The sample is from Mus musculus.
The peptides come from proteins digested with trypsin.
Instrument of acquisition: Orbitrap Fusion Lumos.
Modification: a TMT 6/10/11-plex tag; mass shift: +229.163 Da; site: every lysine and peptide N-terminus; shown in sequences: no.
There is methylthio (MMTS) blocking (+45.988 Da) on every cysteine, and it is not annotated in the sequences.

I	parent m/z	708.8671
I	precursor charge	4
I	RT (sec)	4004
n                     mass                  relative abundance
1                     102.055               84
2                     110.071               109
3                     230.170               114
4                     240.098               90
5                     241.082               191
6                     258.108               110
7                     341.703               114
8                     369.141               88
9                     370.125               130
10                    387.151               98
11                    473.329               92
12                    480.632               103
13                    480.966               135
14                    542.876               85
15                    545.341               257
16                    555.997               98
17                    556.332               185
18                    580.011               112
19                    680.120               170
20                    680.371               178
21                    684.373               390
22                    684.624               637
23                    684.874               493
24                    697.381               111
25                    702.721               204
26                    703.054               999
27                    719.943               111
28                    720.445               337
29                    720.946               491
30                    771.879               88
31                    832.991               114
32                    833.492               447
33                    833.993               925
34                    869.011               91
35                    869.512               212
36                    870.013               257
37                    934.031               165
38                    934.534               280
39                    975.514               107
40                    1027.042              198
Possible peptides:
#1 DGVANVS[Phospho]IEDRVISLSGEHSIIGR [30%]
#2 DGVANVSIEDRVISLS[Phospho]GEHSIIGR [20%]
#3 DGVANVSIEDRVIS[Phospho]LSGEHSIIGR [10%]
#4 something else [40%]
Positional isomers that this scan does not fully resolve.
Neutral mass: 2831.439 Da
Peaks accounted for for the leading candidate: 684.874: y(13)++ M+1, 684.373: y(13)++, 545.341: y(5), 1027.042: b(18)-H3PO4++, 341.703: y(6)++, 230.170: intact tag, 110.071: H immonium, 975.514: y(18)-H3PO4++, 102.055: E immonium